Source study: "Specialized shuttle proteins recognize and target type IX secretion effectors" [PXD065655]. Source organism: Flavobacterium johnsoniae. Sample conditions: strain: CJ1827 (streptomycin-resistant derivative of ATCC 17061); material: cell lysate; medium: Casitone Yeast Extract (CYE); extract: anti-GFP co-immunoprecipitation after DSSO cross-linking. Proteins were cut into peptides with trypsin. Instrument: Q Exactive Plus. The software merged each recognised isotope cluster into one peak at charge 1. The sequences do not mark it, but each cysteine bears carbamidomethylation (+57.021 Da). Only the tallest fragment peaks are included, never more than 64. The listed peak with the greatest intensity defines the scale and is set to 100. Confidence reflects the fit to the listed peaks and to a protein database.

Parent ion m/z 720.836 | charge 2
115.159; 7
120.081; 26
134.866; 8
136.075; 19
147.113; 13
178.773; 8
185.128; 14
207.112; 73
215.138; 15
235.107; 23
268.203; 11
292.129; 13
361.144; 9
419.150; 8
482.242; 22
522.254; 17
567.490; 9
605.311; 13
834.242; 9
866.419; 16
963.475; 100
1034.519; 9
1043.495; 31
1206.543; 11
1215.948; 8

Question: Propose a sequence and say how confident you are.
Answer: SFGDAPGGFSEELK
Estimated confidence: confident, 99%
Next best: nothing close

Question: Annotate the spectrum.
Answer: {"y_1": 147.113, "y_5": 605.311, "y_8": 866.419, "y_9": 963.475, "y_9++": 482.242, "y_10": 1034.519, "y_12": 1206.543, "b_2": 235.107, "b_3": 292.129, "a_2": 207.112, "imm. F": 120.081}

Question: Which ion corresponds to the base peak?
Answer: For m/z 963.475, the assignment is y_9: the last 9 residues (PGGFSEELK), charge 1+.